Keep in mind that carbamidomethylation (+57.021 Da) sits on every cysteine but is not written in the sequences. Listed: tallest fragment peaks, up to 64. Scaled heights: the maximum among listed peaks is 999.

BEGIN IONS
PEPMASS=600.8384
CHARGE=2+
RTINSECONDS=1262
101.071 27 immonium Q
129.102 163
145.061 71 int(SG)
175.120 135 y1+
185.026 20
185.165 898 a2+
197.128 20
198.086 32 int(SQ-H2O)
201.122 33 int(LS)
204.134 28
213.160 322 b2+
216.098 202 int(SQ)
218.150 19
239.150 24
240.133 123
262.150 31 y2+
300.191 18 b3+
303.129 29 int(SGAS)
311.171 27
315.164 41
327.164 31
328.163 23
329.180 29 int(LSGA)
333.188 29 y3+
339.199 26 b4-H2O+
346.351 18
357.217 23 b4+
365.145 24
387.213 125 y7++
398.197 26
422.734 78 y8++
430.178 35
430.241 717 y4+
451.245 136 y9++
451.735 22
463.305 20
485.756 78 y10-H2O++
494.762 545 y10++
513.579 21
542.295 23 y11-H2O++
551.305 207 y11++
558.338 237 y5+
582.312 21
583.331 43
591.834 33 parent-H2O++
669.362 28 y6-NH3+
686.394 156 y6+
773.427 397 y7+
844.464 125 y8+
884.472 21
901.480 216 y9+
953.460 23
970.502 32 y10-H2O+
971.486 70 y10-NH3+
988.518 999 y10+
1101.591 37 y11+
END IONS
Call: VLSGASQKPASR
How sure: almost certain, 99%
Chemical formula: C50H89N17O17 | Calculated mass: 1199.6622 Da | Error: +0.0 ppm | Backbone bonds with an ion: 11 of 11 | Protein match: Pyruvate dehydrogenase E1 component subunit alpha, somatic form, mitochondrial (PDHA1, P08559) | Protein's organism: Homo sapiens | Stretches of unproven order: none

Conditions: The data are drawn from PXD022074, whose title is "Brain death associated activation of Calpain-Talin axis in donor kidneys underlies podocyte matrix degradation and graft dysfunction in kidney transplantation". Taxon: Homo sapiens. Sample details: run type: fraction series; material: kidney cortex biopsy, pooled; fraction: gel slice 14. Proteins were cut into peptides with trypsin. Acquisition was done on Q Exactive HF.